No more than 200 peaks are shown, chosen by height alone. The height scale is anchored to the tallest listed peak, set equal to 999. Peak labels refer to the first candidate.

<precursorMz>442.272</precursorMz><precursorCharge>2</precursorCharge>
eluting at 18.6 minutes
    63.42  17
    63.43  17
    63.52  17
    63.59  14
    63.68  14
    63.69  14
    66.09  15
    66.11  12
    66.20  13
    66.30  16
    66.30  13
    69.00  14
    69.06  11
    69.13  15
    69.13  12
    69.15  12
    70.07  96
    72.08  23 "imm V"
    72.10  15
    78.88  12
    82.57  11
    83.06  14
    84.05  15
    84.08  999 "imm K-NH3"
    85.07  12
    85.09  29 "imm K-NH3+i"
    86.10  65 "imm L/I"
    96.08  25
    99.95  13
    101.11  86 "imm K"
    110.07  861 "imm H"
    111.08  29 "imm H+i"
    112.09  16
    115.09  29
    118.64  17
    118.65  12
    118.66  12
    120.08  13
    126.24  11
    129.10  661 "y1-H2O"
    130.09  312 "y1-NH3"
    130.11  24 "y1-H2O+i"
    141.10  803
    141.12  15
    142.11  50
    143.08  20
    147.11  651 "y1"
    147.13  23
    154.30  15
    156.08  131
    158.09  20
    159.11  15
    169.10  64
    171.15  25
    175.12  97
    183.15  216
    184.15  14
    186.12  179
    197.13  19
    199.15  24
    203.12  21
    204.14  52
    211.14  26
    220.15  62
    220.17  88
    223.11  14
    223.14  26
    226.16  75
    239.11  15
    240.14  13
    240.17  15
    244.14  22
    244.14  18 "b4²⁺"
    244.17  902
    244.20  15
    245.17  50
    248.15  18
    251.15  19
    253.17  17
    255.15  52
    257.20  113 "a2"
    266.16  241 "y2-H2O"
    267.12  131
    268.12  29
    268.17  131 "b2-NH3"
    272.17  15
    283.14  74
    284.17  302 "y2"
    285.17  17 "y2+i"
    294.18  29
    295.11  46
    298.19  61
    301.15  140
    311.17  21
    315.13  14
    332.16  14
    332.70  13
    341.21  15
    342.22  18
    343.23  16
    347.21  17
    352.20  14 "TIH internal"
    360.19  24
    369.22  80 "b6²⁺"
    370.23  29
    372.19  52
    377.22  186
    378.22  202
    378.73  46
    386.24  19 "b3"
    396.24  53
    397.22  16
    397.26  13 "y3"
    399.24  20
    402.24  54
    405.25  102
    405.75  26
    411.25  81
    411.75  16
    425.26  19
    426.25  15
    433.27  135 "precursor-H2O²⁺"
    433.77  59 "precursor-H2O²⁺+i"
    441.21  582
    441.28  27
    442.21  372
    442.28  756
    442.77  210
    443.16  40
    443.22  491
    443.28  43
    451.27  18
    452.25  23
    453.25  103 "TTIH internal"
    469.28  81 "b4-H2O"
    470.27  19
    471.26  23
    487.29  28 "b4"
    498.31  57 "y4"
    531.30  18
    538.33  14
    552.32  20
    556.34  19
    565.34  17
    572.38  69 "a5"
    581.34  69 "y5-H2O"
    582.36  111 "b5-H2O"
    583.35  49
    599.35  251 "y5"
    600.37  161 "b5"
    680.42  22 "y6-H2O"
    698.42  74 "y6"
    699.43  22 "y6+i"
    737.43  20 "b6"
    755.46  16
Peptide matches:
1) K(cam)VTTIHK | 85%
2) something else | 15%
PTMs: carbamidomethylation on K1; Elemental formula: C39H70N12O11; Monoisotopic mass: 882.5287 Da; Matched intensity: 42%; Backbone bonds with an ion: 6 of 6; Source protein: Isocitrate dehydrogenase (NAD(+)) 3 non-catalytic subunit gamma, isoform A (Idh3g, Q8MT18); Location: 218-224; Taxon: Drosophila melanogaster; Precursor neutral mass: 882.529 Da; Order not fixed by the main ion series: none

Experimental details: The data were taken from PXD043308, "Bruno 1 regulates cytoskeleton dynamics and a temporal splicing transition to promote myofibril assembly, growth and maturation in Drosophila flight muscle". Species: Drosophila melanogaster. The sample: material: flight muscle. Enzyme: trypsin. Tandem mass spectra were obtained on Q Exactive HF by means of HCD fragmentation.